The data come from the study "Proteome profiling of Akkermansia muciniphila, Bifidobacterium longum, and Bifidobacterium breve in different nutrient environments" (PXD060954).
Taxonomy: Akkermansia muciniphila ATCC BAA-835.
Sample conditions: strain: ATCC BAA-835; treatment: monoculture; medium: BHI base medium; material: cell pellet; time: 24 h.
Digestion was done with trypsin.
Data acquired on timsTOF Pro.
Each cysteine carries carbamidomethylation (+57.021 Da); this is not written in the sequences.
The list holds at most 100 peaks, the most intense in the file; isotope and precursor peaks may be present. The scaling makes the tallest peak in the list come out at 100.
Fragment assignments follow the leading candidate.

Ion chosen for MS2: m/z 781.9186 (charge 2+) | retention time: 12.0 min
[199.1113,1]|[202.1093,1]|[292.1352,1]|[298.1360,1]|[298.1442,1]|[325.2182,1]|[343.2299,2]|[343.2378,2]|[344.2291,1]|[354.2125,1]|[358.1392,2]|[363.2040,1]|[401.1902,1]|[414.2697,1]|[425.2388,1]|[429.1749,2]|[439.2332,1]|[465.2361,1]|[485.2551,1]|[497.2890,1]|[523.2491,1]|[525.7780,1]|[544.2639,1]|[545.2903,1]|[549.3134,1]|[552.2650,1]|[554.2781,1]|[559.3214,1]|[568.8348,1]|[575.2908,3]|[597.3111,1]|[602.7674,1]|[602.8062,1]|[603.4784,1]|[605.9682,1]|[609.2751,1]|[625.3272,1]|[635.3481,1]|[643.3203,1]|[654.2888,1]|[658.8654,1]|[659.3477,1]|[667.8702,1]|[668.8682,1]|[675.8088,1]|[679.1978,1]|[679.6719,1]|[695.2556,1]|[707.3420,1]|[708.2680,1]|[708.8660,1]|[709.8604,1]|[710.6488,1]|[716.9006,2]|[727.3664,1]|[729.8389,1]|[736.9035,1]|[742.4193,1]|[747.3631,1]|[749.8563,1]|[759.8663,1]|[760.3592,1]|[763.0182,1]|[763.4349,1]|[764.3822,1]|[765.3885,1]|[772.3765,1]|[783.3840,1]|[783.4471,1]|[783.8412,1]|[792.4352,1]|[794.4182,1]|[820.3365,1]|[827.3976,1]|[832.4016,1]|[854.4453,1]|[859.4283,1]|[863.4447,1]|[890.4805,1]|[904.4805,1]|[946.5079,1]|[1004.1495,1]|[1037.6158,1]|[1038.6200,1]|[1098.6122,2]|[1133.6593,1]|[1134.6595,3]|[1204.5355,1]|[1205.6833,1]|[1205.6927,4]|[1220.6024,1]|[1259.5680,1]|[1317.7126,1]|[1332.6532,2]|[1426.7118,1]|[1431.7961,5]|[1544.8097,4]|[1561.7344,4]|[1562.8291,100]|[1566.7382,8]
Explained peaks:
mz,ion
343.2378,y3 +PVK
414.2697,y4 +A
1037.6158,y10
1134.6595,y11 +P
1205.6927,y12 +A
667.8702,y13++ +E
1431.7961,y14 +P
358.1392,b3 +MPE
429.1749,b4 +A
654.2888,b6 +PQ
575.2908,b11++
1220.6024,b12 +A
659.3477,b13++ +P
708.8660,b14++ +V
559.3214,y11-NH3++
1317.7126,y13-NH3
658.8654,y13-H2O++
764.3822,b7-H2O
1562.8291,parent
1038.6200,y10 M+1
Best candidate: MPEAPQKPQAAAPVK
Conf.: probable
Modifications: none
Chemical formula: C69H115N19O20S
Monoisotopic mass: 1561.8286 Da
Precursor mass error: -3.8 ppm
Bond coverage: 10 of 14
Neutral mass: 1561.823 Da
Peptide ends: one end was not made by the enzyme
Order taken from the database: K7-A11